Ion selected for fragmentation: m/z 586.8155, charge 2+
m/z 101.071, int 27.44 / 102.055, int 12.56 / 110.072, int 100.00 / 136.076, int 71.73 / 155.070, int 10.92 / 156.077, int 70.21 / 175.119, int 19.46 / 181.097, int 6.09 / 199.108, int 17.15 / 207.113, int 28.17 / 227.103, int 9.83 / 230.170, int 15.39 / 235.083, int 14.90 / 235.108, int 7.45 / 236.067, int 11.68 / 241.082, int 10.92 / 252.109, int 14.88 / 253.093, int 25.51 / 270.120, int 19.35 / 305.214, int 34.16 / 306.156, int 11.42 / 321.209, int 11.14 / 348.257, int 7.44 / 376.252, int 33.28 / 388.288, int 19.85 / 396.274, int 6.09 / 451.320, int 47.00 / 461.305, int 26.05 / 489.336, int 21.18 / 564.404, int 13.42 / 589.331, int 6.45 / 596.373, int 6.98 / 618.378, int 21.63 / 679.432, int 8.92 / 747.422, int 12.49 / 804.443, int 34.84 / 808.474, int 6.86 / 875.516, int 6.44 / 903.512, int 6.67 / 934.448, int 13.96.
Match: (+304.21)-AIEEGVNH 0.99
PTMs: a TMTpro tag on the N-terminus
Formula: C44[13C]7H82N12[15N]2O17
Theoretical neutral mass: 1171.6158 Da
Precursor mass error: +0.6 ppm
Precursor neutral mass: 1171.616 Da
Specificity: one end was not made by the enzyme
Fragment annotation:
m/z 101.071, int 27.44 unknown / 102.055, int 12.56 E immonium / 110.072, int 100.00 H immonium / 136.076, int 71.73 unknown / 155.070, int 10.92 unknown / 156.077, int 70.21 y1 / 175.119, int 19.46 unknown / 181.097, int 6.09 unknown / 199.108, int 17.15 unknown / 207.113, int 28.17 unknown / 227.103, int 9.83 unknown / 230.170, int 15.39 unknown / 235.083, int 14.90 unknown / 235.108, int 7.45 unknown / 236.067, int 11.68 unknown / 241.082, int 10.92 unknown / 252.109, int 14.88 y2-H2O / 253.093, int 25.51 y2-NH3 / 270.120, int 19.35 y2 / 305.214, int 34.16 whole tag / 306.156, int 11.42 unknown / 321.209, int 11.14 unknown / 348.257, int 7.44 a1 / 376.252, int 33.28 b1 / 388.288, int 19.85 unknown / 396.274, int 6.09 unknown / 451.320, int 47.00 unknown / 461.305, int 26.05 unknown / 489.336, int 21.18 b2 / 564.404, int 13.42 unknown / 589.331, int 6.45 unknown / 596.373, int 6.98 unknown / 618.378, int 21.63 b3 / 679.432, int 8.92 unknown / 747.422, int 12.49 b4 / 804.443, int 34.84 b5 / 808.474, int 6.86 unknown / 875.516, int 6.44 a6 / 903.512, int 6.67 b6 / 934.448, int 13.96 unknown.

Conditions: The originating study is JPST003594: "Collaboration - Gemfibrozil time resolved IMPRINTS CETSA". The analysed material came from Homo sapiens. Sample details: strain: PC3; fraction: 18. Cleavage enzyme: trypsin. The peptide ions were fragmented by HCD; the mass spectrometer was Q Exactive.